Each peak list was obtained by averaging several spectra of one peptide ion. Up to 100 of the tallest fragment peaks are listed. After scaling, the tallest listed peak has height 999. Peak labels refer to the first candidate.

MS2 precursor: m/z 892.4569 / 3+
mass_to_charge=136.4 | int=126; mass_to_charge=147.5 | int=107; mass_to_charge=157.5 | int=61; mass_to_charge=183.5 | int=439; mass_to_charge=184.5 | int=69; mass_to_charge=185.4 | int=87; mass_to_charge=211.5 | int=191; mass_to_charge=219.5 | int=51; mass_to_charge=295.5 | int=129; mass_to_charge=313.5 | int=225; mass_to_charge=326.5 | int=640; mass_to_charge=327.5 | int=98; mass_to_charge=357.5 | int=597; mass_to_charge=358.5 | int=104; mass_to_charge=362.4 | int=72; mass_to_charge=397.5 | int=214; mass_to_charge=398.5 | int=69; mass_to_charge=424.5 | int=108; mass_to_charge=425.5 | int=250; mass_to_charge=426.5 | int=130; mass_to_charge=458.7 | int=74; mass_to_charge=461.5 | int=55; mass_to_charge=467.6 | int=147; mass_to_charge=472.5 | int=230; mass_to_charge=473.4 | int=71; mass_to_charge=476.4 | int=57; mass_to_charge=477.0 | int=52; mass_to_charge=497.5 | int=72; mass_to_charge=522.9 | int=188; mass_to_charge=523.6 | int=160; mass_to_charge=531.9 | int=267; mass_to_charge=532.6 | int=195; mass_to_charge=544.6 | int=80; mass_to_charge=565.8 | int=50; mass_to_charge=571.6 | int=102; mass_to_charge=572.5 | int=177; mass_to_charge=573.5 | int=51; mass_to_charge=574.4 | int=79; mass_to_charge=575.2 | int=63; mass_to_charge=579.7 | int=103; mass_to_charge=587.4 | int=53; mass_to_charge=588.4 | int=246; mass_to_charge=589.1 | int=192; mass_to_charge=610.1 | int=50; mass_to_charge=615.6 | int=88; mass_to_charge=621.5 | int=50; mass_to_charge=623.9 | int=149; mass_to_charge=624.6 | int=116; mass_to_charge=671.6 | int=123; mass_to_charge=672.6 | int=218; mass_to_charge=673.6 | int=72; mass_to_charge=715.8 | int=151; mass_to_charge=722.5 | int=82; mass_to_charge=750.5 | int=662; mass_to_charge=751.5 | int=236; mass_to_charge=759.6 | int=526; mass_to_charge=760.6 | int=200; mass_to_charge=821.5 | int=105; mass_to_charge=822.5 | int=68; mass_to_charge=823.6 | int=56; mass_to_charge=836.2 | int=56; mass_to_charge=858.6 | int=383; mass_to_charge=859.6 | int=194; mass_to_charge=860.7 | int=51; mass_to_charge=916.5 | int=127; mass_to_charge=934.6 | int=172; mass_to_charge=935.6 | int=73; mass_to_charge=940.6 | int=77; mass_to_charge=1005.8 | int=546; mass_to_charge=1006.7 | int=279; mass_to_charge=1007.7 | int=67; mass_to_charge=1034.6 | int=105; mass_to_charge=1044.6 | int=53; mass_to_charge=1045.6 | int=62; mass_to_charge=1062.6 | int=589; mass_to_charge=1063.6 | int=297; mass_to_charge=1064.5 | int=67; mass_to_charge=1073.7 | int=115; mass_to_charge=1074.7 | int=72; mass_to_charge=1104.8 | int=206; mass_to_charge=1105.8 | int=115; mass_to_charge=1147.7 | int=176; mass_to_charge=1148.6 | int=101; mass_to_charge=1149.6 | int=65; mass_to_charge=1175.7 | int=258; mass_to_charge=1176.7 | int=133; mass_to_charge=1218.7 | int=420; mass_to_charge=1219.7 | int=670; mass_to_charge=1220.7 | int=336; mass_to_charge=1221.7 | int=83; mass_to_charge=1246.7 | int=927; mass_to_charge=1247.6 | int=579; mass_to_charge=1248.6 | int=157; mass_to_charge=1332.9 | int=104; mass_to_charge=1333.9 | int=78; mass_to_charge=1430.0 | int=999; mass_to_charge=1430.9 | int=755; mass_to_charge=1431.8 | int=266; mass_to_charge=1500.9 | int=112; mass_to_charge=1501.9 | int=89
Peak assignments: 357.5 is y3; 358.5 is y3 13C; 424.5 is b7²⁺; 472.5 is y4; 473.4 is y4 13C; 531.9 is b9²⁺; 571.6 is y5; 588.4 is b10²⁺; 621.5 is b5; 623.9 is b11²⁺; 672.6 is y6 or b12²⁺; 715.8 is y13²⁺; 722.5 is a6; 750.5 is b6; 751.5 is b6 13C; 759.6 is y7; 760.6 is y7 13C; 836.2 is b15²⁺; 858.6 is y8; 859.6 is y8 13C; 916.5 is b8-H2O; 934.6 is b8; 935.6 is b8 13C; 1005.8 is y9; 1006.7 is y9 13C; 1034.6 is a9; 1044.6 is b9-H2O; 1045.6 is b9-NH3; 1062.6 is b9; 1063.6 is b9 13C; 1104.8 is y10; 1105.8 is y10 13C; 1147.7 is a10; 1175.7 is b10; 1176.7 is b10 13C; 1218.7 is a11; 1219.7 is y11; 1220.7 is y11 13C; 1246.7 is b11; 1247.6 is b11 13C; 1332.9 is y12; 1333.9 is y12 13C; 1430.0 is y13; 1430.9 is y13 13C; 1500.9 is y14; 1501.9 is y14 13C
Proposed sequence: YDREGEPSQLAPIDVFVSTVDPLK, probability 99%
Molecular formula: C120H187N29O40
Calculated mass: 2674.3490 Da
Backbone bonds with an ion: 16 of 23
Stretches of unproven order: Y1-G5, S18-T19, P22-K24

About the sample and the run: The sample material stems from Zea mays. For these spectra the fragmentation method was HCD. Fragment tolerance: 0.5 m/z.